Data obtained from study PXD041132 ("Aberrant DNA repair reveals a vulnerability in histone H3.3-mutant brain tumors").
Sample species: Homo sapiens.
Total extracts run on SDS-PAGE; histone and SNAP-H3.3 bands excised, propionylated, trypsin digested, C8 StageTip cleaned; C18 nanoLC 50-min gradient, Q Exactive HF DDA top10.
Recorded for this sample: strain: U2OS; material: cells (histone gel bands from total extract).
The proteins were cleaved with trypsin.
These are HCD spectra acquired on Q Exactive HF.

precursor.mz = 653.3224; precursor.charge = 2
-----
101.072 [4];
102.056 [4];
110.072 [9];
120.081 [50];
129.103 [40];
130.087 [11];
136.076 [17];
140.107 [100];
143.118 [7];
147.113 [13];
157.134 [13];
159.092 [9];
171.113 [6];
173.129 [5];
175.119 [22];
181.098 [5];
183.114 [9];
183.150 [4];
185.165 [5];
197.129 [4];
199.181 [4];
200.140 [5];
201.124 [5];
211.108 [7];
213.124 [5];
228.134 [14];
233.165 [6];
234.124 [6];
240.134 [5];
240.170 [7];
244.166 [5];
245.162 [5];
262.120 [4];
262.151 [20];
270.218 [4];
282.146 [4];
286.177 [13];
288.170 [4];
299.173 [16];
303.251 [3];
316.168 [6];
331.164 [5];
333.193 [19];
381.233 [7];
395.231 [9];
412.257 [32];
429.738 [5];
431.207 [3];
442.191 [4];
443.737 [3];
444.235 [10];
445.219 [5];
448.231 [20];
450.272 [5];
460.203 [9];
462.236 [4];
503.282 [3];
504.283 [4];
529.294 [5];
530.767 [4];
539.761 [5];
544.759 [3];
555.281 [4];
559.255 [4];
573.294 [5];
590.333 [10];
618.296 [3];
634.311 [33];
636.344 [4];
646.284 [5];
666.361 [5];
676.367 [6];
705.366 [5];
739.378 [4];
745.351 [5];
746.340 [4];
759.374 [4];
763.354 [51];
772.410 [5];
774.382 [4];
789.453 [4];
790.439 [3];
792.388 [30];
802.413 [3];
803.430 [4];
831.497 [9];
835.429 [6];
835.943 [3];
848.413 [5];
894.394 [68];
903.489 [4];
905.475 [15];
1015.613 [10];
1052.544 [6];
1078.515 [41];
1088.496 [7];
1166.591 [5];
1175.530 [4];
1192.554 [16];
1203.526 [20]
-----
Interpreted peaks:
- y1, 175.119
- y2, 262.151
- y3, 448.231
- y4, 634.311
- y5, 763.354
- y6, 894.394
- y7, 1078.515
- y7^2, 539.761
- y8, 1192.554
- b2, 228.134
- b3, 412.257
- y3-NH3, 431.207
- y8-NH3, 1175.530
- b2-NH3, 211.108
- b3-NH3, 395.231
- a2, 200.140
- internal-NK[Propionyl]ME, 559.255
- immonium E, 102.056
- immonium W, 159.092
Suggested sequence: INK[Propionyl]MEWWSR, probable, 90%
Chemical formula: C60H88N16O15S | Calculated mass: 1304.6336 Da | Precursor mass error: -2.5 ppm | Matched intensity: 34% | Backbone bonds with an ion: 8 of 8 | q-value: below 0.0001 | Neutral mass: 1304.630 Da | Order not fixed by the main ion series: none